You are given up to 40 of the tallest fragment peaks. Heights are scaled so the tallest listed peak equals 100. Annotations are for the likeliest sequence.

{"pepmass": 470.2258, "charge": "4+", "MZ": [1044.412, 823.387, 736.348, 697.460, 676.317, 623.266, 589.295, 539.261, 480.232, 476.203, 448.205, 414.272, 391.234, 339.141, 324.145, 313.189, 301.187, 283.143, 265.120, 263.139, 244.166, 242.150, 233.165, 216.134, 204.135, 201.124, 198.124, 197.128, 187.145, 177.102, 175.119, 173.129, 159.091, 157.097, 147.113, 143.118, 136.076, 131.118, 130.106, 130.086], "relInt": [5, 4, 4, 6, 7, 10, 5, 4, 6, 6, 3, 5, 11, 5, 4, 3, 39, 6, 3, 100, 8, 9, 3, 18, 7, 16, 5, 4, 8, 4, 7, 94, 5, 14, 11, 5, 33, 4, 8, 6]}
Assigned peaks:
- 263.14: y2
- 136.08: imm(Y)
- 216.13: a3
- 157.10: b2
- 391.23: y3
- 476.20: int(SNHH)
- 589.30: y5-H2O
- 339.14: int(SNH)
- 736.35: y6
- 313.19: int(SKP)
Best match: GVSLSNHHFYEESKPF
P(correct): 85%
Mods: none | Elemental formula: C86H120N22O26 | Error: -0.2 ppm | Explained intensity: 40% | Bond coverage: 4 of 15 | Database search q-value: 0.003 | Measured neutral mass: 1876.874 Da | Cleavage: one end was not made by the enzyme

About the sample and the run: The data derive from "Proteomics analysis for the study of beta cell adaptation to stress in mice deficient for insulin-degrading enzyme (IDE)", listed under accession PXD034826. The sample was obtained from Mus musculus. Experimental condition: strain: NOD; material: pancreatic islets. Digestion: trypsin. Note that the instrument was timsTOF. Charge deconvolution was applied to those fragments whose charge was readable.